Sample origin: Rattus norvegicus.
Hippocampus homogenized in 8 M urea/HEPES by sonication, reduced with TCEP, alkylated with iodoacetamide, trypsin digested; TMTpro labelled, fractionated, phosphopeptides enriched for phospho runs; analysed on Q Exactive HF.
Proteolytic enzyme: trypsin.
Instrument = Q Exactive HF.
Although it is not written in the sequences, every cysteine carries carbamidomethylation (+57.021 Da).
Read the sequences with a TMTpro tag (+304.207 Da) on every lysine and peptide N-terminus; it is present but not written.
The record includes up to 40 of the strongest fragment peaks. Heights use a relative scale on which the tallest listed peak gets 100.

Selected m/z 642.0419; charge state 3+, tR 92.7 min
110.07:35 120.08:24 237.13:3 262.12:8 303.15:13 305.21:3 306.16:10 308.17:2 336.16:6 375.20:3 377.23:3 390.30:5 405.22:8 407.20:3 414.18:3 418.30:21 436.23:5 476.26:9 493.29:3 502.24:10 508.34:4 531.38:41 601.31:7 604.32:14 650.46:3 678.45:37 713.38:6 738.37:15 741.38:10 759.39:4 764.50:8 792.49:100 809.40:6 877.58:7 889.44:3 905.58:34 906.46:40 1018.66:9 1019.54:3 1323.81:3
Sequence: ILFNLLPAHVAQHF [0.99]
Monoisotopic mass: 1923.1055 Da
Precursor error: -0.9 ppm
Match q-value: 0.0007
From protein: Adenylate cyclase type 1 (Adcy1, A0ABK0LB28)
Order taken from the database: A11-Q12, H13-F14
Peak identities: [(110.07, "imm. H"), (120.08, "imm. F"), (237.13, "int HV"), (262.12, "int FN"), (303.15, "y2"), (305.21, "whole tag"), (306.16, "int PAH"), (308.17, "int AHV"), (375.20, "int LFN"), (390.30, "a1"), (405.22, "int PAHV"), (414.18, "y3-NH3"), (418.30, "b1"), (436.23, "int HVAQ"), (476.26, "int PAHVA"), (502.24, "y4"), (531.38, "b2"), (601.31, "y5"), (604.32, "int PAHVAQ"), (650.46, "a3"), (678.45, "b3"), (738.37, "y6"), (764.50, "a4"), (792.49, "b4"), (809.40, "y7"), (877.58, "a5"), (889.44, "y8-NH3"), (905.58, "b5"), (906.46, "y8"), (1018.66, "b6"), (1019.54, "y9"), (1323.81, "b9")]